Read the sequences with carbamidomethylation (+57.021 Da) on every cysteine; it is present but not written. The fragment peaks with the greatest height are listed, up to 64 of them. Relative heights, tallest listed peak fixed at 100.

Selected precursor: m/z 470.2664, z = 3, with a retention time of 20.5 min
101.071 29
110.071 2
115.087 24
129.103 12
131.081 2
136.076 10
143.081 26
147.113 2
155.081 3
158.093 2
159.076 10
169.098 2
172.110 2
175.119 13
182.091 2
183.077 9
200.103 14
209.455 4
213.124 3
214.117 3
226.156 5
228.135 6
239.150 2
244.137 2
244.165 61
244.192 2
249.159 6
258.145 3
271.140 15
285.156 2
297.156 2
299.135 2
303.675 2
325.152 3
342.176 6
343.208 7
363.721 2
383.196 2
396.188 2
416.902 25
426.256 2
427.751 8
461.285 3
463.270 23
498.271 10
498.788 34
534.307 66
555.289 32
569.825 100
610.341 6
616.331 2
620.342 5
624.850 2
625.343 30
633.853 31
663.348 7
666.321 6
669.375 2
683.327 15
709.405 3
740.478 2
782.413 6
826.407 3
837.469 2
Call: not identified
Precursor neutral mass: 1407.777 Da

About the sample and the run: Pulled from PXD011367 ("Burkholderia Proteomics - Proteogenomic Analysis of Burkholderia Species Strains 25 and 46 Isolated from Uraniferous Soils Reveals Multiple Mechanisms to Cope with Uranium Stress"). This one is from Burkholderia sp. H5.7(2011). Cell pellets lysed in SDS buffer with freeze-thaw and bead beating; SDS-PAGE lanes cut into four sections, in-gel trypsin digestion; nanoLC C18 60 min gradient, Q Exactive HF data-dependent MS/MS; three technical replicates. The sample: strain: SRS-46; genome: SAMN08567954; material: cells; treatment: uranyl nitrate; dose: 1000 µM uranium; time: 1 day; medium: 4 M medium with 0.04% yeast extract. The digesting enzyme was trypsin.